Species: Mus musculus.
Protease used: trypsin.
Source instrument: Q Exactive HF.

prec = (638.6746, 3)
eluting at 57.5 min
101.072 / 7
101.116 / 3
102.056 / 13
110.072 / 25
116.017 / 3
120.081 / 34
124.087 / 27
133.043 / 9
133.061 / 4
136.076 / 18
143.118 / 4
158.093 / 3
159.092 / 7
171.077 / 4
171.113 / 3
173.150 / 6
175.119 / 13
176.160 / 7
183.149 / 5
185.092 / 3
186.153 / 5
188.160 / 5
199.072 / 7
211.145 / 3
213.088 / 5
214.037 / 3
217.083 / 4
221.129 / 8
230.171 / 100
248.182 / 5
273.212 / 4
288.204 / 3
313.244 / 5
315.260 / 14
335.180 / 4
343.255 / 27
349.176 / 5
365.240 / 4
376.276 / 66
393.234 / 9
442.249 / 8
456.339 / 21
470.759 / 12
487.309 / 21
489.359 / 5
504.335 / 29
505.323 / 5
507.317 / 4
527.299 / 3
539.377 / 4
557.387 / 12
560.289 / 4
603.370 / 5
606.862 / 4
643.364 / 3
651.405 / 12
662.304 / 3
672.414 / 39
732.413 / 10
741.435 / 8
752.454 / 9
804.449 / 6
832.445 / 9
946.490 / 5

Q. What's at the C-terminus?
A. Lysine, i.e. K.

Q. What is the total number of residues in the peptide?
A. Its length is 12 residues.

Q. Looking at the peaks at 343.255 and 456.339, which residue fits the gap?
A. Here the gap is 113.084, a match for leucine or isoleucine (L/I) with its residue mass of 113.084.

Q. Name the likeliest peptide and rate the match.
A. [TMT6plex]-LLTDC[Carbamidomethyl]NSETFQK[TMT6plex] (very high)

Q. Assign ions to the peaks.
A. 101.072 immonium Q, 102.056 immonium E, 120.081 immonium F, 133.043 immonium C(cam), 199.072 int TD-H2O, 217.083 int TD, 230.171 intact tag, 315.260 a1, 343.255 b1, 376.276 y1, 456.339 b2, 487.309 y2-NH3, 504.335 y2, 539.377 b3-H2O, 557.387 b3, 651.405 y3, 672.414 b4, 752.454 y4, 804.449 a5, 832.445 b5, 946.490 b6

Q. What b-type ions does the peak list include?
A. b1, b2, b3, b4, b5 and b6.